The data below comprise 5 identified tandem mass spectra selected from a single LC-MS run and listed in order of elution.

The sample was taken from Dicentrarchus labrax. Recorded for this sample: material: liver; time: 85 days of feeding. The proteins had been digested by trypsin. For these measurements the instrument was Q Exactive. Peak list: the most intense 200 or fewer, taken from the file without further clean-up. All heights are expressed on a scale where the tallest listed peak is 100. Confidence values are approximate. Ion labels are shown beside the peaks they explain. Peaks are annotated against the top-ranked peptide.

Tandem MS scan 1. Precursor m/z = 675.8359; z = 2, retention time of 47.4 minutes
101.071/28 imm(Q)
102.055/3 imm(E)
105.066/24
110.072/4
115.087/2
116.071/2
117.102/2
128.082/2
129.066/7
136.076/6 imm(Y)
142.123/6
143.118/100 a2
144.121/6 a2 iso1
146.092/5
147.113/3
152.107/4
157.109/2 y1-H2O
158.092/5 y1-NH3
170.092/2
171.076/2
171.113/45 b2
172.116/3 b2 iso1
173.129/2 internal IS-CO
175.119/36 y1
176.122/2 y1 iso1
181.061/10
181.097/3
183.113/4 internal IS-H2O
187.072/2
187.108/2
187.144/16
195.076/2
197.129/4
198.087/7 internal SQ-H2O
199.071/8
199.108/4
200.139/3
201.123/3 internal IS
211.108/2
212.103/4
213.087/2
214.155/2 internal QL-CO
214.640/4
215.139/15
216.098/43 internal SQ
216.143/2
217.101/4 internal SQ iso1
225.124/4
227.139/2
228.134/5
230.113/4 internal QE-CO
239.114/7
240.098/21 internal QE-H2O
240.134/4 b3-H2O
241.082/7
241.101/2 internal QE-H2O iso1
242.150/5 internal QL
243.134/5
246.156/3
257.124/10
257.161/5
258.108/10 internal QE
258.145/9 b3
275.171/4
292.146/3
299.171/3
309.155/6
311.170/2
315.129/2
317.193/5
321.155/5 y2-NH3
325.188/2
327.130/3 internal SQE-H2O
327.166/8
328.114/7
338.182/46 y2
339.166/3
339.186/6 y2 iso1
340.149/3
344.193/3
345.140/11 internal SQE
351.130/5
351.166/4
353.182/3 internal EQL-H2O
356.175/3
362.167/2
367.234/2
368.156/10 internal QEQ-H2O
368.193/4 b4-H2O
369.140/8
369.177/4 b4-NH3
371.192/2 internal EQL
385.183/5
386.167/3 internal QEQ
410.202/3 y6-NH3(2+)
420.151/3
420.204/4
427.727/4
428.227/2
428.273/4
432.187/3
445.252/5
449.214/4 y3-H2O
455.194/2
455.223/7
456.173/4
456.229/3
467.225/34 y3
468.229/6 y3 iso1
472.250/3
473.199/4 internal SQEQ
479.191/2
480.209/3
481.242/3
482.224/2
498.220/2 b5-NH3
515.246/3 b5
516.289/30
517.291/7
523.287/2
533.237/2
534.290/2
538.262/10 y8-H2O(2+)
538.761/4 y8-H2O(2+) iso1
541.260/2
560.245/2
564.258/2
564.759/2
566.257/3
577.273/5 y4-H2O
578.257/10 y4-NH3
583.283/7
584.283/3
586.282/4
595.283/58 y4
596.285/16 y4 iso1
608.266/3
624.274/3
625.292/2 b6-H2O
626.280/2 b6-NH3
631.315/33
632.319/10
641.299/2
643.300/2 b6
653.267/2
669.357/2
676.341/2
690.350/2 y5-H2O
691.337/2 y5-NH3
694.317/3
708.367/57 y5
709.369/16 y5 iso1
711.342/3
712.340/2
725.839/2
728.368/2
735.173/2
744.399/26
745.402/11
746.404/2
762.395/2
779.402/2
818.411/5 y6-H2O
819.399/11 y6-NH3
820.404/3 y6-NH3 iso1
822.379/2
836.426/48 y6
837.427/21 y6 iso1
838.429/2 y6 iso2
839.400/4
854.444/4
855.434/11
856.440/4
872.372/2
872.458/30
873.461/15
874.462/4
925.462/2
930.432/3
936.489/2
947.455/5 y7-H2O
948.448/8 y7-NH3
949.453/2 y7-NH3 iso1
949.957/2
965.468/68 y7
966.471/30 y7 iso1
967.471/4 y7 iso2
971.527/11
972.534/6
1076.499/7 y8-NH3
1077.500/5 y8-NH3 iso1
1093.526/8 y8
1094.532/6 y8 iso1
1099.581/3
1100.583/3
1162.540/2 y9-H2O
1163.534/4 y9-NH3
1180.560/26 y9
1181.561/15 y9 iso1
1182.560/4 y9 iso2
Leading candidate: GISQEQLQEYR [99%]
Probable second peptide in the scan: ITPTQQQQQVQLDAQAAR (3+, m/z 675.36): b2 215.139, y2 246.156, y3 317.193, y4 445.252, y5 516.289, y6 631.315, b6 669.357, y7 744.399, y8 872.458, y9 971.527, y10 1099.581

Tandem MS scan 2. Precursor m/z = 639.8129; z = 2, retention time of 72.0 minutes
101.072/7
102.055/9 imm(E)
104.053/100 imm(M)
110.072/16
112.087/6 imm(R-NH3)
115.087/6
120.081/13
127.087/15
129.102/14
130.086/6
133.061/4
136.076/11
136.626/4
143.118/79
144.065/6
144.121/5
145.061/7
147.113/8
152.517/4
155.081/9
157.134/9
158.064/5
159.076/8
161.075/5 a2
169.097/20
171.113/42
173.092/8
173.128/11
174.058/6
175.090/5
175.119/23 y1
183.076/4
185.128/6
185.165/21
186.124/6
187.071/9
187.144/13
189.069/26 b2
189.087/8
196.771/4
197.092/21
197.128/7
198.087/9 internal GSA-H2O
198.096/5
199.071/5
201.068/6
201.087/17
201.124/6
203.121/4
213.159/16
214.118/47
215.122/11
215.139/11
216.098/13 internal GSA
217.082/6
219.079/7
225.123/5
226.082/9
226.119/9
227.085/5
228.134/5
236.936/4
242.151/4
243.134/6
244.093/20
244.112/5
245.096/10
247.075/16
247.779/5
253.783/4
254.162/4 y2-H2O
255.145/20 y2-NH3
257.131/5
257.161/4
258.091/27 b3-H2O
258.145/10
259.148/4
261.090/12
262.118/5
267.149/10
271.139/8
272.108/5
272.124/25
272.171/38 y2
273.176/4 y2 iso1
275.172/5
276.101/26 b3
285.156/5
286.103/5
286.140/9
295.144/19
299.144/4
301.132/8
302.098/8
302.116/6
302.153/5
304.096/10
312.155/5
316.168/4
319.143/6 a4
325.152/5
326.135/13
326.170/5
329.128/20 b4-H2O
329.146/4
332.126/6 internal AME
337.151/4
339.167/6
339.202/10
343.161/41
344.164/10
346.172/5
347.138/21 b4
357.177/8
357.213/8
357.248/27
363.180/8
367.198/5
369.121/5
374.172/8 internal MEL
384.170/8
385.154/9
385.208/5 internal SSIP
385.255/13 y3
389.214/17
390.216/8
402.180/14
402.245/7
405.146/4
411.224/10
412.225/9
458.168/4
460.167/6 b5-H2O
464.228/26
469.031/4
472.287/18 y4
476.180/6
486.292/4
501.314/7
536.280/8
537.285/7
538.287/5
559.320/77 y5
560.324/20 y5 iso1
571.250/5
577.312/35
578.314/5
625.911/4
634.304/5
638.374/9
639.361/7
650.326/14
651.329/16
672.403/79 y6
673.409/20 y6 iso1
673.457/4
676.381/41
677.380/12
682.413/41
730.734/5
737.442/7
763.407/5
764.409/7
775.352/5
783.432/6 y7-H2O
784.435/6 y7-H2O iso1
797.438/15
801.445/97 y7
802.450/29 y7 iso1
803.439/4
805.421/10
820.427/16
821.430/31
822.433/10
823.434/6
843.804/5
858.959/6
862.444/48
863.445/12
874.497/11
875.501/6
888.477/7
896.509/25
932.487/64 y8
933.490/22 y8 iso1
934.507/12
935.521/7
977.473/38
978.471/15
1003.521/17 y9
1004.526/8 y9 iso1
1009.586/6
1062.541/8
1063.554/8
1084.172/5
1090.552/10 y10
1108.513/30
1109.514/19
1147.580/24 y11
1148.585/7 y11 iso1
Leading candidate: MGSAMELSSIPR [99%]

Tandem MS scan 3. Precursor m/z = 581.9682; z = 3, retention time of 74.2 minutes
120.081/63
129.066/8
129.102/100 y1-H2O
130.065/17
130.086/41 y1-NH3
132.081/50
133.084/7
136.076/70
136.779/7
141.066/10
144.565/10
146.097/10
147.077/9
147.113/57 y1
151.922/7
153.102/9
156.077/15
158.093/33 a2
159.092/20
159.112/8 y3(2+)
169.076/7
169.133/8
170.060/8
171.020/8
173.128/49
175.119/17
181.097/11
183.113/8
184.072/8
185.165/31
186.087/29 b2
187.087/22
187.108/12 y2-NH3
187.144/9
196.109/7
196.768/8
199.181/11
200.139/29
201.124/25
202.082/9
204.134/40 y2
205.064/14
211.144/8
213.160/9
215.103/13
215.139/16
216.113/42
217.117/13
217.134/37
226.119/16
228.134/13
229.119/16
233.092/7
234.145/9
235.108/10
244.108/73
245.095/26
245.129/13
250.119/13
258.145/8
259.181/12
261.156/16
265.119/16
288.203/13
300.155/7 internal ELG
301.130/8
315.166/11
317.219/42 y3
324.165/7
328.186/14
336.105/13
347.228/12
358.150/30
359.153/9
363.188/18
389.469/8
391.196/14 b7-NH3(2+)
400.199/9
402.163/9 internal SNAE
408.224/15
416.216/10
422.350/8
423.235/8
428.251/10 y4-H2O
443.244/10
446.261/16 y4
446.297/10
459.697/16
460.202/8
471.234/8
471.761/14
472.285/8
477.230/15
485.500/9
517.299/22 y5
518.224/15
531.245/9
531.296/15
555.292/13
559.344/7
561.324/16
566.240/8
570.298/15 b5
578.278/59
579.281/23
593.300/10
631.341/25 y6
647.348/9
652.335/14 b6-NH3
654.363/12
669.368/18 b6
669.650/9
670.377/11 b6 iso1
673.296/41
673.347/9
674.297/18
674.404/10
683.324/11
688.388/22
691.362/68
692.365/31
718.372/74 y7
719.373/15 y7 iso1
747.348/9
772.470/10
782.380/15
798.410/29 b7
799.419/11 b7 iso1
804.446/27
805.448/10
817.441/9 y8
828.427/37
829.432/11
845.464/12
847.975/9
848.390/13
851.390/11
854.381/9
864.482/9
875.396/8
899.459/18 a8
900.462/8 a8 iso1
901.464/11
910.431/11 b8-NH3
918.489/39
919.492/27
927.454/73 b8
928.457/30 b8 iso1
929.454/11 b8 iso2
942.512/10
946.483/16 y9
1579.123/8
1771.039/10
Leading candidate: NALRDVEEVSNAELGK [99%]
Probable second peptide in the scan: GWNILTNSEK (2+, m/z 581.30): b2 244.108, b3 358.150, y3 363.188, b4 471.234, y4 477.230, y5 578.278, y6 691.362, y7 804.446, y8 918.489

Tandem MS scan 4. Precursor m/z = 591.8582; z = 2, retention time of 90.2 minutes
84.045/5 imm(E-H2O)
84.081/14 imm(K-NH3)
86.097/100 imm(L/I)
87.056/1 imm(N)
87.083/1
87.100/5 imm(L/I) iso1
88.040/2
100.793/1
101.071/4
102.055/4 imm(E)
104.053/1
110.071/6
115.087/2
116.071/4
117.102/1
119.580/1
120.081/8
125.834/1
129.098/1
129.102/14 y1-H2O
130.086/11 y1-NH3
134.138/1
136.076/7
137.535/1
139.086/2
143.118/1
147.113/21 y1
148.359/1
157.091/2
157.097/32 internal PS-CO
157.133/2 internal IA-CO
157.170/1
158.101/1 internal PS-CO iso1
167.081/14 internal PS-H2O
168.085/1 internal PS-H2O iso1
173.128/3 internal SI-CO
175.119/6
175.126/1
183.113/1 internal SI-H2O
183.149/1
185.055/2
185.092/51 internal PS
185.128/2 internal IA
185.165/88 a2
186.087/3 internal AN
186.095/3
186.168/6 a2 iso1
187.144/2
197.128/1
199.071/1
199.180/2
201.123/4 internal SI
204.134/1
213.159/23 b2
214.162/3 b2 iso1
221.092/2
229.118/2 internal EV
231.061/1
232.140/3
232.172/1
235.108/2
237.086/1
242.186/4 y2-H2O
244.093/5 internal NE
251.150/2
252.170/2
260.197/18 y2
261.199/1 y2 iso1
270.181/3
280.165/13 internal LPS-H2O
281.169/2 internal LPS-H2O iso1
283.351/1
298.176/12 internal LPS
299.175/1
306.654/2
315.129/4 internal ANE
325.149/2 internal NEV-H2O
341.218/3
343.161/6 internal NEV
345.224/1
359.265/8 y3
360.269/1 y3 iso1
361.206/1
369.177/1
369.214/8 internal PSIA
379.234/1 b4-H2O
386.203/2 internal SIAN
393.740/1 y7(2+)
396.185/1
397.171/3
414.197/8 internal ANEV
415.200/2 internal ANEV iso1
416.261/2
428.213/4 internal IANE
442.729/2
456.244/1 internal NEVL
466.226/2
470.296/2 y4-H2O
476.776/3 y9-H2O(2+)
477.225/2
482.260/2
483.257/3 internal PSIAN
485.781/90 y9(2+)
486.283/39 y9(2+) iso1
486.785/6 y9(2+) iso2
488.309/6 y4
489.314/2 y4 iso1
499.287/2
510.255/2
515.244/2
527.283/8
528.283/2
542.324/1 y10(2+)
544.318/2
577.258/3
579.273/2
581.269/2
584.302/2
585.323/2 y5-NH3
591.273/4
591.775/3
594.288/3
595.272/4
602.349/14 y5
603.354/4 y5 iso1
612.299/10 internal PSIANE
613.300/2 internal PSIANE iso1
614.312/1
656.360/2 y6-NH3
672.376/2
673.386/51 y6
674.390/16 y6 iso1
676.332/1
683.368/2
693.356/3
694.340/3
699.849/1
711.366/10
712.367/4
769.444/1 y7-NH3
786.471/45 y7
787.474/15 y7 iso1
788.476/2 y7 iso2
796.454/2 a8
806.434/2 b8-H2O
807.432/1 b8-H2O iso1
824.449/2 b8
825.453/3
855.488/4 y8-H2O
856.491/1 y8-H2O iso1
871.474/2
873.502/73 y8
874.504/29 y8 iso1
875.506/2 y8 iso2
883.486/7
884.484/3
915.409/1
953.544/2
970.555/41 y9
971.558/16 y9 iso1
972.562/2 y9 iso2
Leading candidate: VLPSIANEVLK [99%]

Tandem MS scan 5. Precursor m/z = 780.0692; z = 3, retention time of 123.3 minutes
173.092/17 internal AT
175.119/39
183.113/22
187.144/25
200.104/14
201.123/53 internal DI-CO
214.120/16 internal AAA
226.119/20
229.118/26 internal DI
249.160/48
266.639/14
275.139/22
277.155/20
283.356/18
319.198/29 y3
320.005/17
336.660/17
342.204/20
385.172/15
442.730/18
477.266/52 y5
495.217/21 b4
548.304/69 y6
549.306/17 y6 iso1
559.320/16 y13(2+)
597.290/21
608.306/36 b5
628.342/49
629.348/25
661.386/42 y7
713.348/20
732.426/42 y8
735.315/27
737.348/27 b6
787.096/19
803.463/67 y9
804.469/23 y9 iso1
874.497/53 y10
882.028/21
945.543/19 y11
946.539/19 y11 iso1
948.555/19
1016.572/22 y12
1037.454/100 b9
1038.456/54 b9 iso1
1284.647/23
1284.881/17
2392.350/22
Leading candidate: LEHDIEEGNIATAAAAALASAATK [99%]